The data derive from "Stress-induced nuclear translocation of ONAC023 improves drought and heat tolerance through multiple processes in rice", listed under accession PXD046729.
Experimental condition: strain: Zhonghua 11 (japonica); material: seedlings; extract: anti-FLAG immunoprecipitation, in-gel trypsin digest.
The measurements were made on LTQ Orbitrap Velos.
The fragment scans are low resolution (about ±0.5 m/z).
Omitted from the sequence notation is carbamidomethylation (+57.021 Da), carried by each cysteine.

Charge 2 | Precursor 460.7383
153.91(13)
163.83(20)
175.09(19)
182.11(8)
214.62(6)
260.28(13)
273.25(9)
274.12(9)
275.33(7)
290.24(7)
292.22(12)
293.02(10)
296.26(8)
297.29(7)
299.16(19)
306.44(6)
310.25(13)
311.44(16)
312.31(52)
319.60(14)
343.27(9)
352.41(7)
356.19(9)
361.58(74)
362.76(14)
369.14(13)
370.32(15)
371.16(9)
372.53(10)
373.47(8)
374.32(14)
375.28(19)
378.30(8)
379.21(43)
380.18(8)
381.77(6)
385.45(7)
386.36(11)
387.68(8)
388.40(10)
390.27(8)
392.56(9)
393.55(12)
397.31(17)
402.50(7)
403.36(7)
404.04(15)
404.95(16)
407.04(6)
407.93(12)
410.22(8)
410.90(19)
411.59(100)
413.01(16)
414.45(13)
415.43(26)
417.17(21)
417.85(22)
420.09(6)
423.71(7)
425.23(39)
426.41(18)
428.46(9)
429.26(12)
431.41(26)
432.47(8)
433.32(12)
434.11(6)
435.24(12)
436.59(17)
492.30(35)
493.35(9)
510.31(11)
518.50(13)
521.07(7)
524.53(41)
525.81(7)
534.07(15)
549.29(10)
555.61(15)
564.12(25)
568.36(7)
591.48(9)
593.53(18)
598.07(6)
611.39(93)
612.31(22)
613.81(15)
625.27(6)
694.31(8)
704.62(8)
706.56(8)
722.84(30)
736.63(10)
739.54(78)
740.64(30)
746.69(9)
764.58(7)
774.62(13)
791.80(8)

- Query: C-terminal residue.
  The residue is arginine (R).

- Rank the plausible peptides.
  T[Phospho]KVSHIR
Certainty: 85%

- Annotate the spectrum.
  y1 at 175.09 | y3 at 425.23 | y5 at 611.39 | y6 at 739.54 | b2 at 310.25 | a1 at 153.91 | precursor-H3PO4(2+) at 411.59 | y5+i at 612.31 | y6+i at 740.64

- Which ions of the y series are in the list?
  y1, y3, y5 and y6.

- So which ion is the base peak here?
  m/z 411.59 represents precursor-H3PO4(2+), namely the whole peptide after loss of phosphoric acid.